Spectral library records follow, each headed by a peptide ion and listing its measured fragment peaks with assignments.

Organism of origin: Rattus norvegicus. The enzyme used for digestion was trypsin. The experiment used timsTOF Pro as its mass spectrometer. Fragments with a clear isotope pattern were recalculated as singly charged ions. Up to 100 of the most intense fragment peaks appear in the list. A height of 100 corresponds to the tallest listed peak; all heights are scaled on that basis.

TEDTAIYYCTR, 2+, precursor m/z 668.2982
```text
> (204.108 12)
> (231.098 11) "b_2"
> (232.096 7)
> (270.107 8)
> (310.102 10)
> (320.125 4)
> (325.146 6)
> (328.116 6) "b_3-H2O"
> (345.225 28)
> (346.123 38) "b_3"
> (374.116 8)
> (403.229 5)
> (409.700 11) "y_6^2+"
> (411.148 5)
> (413.209 7)
> (417.144 5)
> (426.132 5)
> (429.160 10) "b_4-H2O"
> (435.164 7)
> (444.172 5)
> (447.170 18) "b_4"
> (465.177 4)
> (472.251 23)
> (473.193 8)
> (482.191 10)
> (494.709 11)
> (496.237 7)
> (500.198 25) "b_5-H2O"
> (508.288 45)
> (508.712 7)
> (518.211 12) "b_5"
> (520.221 4)
> (526.712 9)
> (544.246 10) "y_9-H2O^2+"
> (546.188 5)
> (562.731 5)
> (570.216 5)
> (576.770 9)
> (584.765 25)
> (585.256 4)
> (598.758 8)
> (599.241 11)
> (617.764 8)
> (625.284 5)
> (634.314 9)
> (635.314 16)
> (637.798 5)
> (650.287 13)
> (650.778 7)
> (654.257 6)
> (661.265 5)
> (661.788 5)
> (665.248 9)
> (671.349 78)
> (681.267 6)
> (705.391 4)
> (728.370 4)
> (733.281 4)
> (738.362 4)
> (742.314 10)
> (754.389 11)
> (755.393 14)
> (761.271 8)
> (764.305 5)
> (798.375 39)
> (818.383 66) "y_6"
> (825.423 13)
> (826.426 13)
> (828.271 4)
> (828.303 4)
> (858.392 4)
> (889.422 97) "y_7"
> (905.380 19)
> (926.461 7)
> (945.413 13)
> (972.464 6) "y_8-H2O"
> (973.362 5)
> (982.486 4)
> (990.467 41) "y_8"
> (1016.445 7)
> (1023.492 5)
> (1041.500 27)
> (1052.403 4)
> (1059.452 7)
> (1105.497 100) "y_9"
> (1176.527 5)
> (1213.515 10)
> (1235.569 11)
> (1253.587 11)
> (1271.588 49)
> (1275.523 21)
> (1317.575 70)
> (1319.700 6)
> (1322.616 6)
> (1334.725 7)
> (1335.582 70) "precursor"
> (1336.698 26)
> (1338.663 12)
> (1339.524 12)
> (1597.772 13)
```
Estimated probability: 98%

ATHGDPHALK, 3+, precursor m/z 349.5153
```text
> (203.136 10)
> (209.100 8)
> (213.623 10)
> (222.087 16)
> (222.134 4)
> (223.100 3)
> (230.112 7)
> (231.124 10)
> (231.901 5)
> (234.646 15) "y_4^2+"
> (235.116 34)
> (236.126 9)
> (238.130 13)
> (240.124 8)
> (260.194 27) "y_2"
> (283.176 17) "y_5^2+"
> (283.673 18)
> (292.103 19)
> (305.132 10)
> (306.150 24)
> (310.111 100) "int. HGD"
> (310.149 16) "b_3"
> (314.632 11)
> (318.153 9)
> (326.125 9)
> (327.176 9)
> (328.163 11)
> (329.145 9)
> (331.192 12)
> (331.231 33) "y_3"
> (344.659 15)
> (364.678 8)
> (379.172 20)
> (391.248 12)
> (403.135 12)
> (407.167 14) "int. HGDP"
> (408.165 20)
> (410.208 16)
> (411.162 19) "int. THGD"
> (419.237 16) "int. PHAL"
> (421.143 12)
> (424.700 7)
> (425.205 8)
> (429.740 9)
> (450.280 16) "y_4-H2O"
> (461.213 8)
> (465.189 15)
> (468.291 70) "y_4"
> (478.203 8)
> (478.272 8)
> (482.197 77) "b_5"
> (490.200 8)
> (503.258 6)
> (504.249 4)
> (508.208 5)
> (517.231 14)
> (524.225 4)
> (526.199 6)
> (547.321 2)
> (548.284 5)
> (549.319 4)
> (556.257 8)
> (565.345 31) "y_5"
> (566.205 8)
> (574.235 4)
> (579.248 9) "b_6"
> (592.281 9)
> (609.298 4)
> (610.299 5)
> (615.266 4)
> (617.275 4)
> (626.325 3)
> (681.378 2)
> (737.388 9) "y_7"
> (762.398 5)
> (787.344 3) "b_8"
```
Estimated probability: 95%

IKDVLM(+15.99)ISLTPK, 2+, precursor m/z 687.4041
```text
> (242.187 2) "b_2"
> (244.163 3) "y_2"
> (345.211 4) "y_3"
> (357.213 7) "b_3"
> (371.189 3)
> (428.286 4) "a_4"
> (456.279 7) "b_4"
> (475.218 1) "int. DVLM(+15.99)"
> (545.325 6) "y_5"
> (562.292 1)
> (569.362 4) "b_5"
> (603.311 1)
> (614.354 1) "b_11^2+"
> (635.352 1)
> (652.410 2)
> (658.409 6) "y_6"
> (665.393 1)
> (675.338 1)
> (675.371 1)
> (716.396 1) "b_6"
> (741.449 2) "y_7-CH4SO"
> (787.433 2) "y_7-H2O"
> (801.485 1) "a_7"
> (805.446 8) "y_7"
> (829.480 3) "b_7"
> (854.531 4) "y_8-CH4SO"
> (889.468 1)
> (916.515 2) "b_8"
> (918.531 12) "y_8"
> (973.561 1)
> (1017.594 7) "y_9"
> (1029.604 1) "b_9"
> (1068.632 5)
> (1112.636 1) "b_10-H2O"
> (1130.640 5) "b_10"
> (1132.621 17) "y_10"
> (1196.720 7) "y_11-CH4SO"
> (1217.697 1)
> (1242.692 2) "y_11-H2O"
> (1260.718 28) "y_11"
> (1292.782 2)
> (1309.802 14)
> (1355.788 11)
> (1373.799 100) "precursor"
```
Estimated probability: 99%